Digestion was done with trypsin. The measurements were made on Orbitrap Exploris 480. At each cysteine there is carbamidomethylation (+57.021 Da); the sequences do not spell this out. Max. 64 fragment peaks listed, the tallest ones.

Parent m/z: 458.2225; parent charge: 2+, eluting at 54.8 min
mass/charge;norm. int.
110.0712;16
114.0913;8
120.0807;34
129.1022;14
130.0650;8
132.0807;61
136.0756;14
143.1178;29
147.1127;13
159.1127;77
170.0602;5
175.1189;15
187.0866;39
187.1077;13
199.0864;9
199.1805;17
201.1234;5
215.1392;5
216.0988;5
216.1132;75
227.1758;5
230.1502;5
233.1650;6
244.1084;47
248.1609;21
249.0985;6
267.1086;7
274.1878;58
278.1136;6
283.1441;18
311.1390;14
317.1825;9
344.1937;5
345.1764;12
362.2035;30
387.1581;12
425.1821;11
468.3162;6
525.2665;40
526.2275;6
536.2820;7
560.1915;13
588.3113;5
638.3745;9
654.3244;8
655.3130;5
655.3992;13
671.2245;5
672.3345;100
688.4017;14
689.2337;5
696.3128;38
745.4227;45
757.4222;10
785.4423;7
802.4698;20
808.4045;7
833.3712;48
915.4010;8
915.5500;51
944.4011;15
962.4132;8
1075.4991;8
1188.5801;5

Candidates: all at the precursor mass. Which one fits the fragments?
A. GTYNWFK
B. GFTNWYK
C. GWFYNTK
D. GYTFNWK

Option C, GWFYNTK. Number of matched b and y ions: 1 for A, 1 for B, 6 for C and 1 for D.

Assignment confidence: 0.99
Fragment assignments:
147.1127 → y1
248.1609 → y2
362.2035 → y3
525.2665 → y4
672.3345 → y5
244.1084 → b2
129.1022 → y1-H2O
230.1502 → y2-H2O
344.1937 → y3-H2O
345.1764 → y3-NH3
654.3244 → y5-H2O
655.3130 → y5-NH3
216.1132 → a2
425.1821 → internal FYN
526.2275 → internal FYNT
120.0807 → imm(F)
136.0756 → imm(Y)